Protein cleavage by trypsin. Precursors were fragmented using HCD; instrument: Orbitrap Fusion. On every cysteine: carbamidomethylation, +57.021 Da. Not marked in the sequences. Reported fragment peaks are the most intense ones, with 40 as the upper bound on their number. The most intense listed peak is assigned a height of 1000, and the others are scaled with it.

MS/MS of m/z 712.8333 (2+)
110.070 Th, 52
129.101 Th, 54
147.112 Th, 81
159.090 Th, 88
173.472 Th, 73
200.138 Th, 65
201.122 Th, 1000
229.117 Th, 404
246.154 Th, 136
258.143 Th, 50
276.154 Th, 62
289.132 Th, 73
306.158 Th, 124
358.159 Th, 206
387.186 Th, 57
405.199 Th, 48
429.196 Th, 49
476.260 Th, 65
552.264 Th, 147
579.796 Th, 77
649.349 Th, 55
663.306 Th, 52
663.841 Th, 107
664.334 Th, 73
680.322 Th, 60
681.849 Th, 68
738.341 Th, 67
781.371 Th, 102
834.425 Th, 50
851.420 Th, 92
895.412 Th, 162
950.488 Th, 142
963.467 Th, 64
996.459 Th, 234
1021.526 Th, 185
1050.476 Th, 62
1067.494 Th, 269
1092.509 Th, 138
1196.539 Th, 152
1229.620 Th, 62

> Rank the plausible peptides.
DLEATNTQFEEK
Confidence: very strong
Other possibilities: none found

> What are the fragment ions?
129.10 y1-H2O | 147.11 y1 | 201.12 a2 | 229.12 b2 | 258.14 y2-H2O | 276.15 y2 | 358.16 b3 | 387.19 y3-H2O | 405.20 y3 | 429.20 b4 | 552.26 y4 | 680.32 y5 | 781.37 y6 | 895.41 y7 | 996.46 y8 | 1050.48 y9-NH3 | 1067.49 y9 | 1196.54 y10
Probably mixed in: VPAHAVITFEDAR (2+), giving 246.15 y2 | 476.26 b5 | 738.34 y6 | 851.42 y7 | 950.49 y8 | 1021.53 y9 | 1229.62 y11